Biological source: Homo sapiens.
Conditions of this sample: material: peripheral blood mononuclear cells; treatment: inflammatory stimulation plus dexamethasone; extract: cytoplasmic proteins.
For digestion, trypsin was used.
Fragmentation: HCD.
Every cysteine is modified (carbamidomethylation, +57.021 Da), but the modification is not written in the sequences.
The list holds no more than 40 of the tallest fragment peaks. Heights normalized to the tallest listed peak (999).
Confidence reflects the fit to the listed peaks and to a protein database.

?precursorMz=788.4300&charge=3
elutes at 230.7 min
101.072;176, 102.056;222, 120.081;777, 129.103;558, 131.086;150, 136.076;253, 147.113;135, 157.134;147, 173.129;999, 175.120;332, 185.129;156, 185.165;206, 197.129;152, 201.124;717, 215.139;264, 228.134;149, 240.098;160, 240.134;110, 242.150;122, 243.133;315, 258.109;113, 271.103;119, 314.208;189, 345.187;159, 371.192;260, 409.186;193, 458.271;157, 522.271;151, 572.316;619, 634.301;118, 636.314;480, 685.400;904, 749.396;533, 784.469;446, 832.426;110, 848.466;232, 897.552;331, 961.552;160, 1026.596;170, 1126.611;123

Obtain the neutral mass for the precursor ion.
Using (m/z − 1.00728) × 3, the mass is 2362.268 Da.

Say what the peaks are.
mz,ion
175.120,y1 +R
409.186,y3 +SM(+15.99)
522.271,y4 +L
636.314,y5 +N
749.396,y6 +I
848.466,y7 +V
961.552,y8 +L
201.124,b2 +SI
314.208,b3 +L
1126.611,b10
345.187,y3-64
458.271,y4-64
572.316,y5-64
685.400,y6-64
784.469,y7-64
897.552,y8-64
1026.596,y9-64
173.129,a2
157.134,internal-LA-28
185.129,internal-LA
215.139,internal-LE-28
228.134,internal-IN
240.098,internal-EQ-18
242.150,internal-QL
243.133,internal-LE
258.109,internal-EQ
371.192,internal-LEQ
101.072,immonium Q
102.056,immonium E
120.081,immonium F

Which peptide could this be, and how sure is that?
SILEQLAEKNFELVINLSM(+15.99)R - 0.99

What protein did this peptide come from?
Multifunctional protein CAD (CAD, P27708), residues 1379 to 1398.

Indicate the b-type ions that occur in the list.
b2, b3 and b10.

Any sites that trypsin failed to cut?
1 missed: after K9.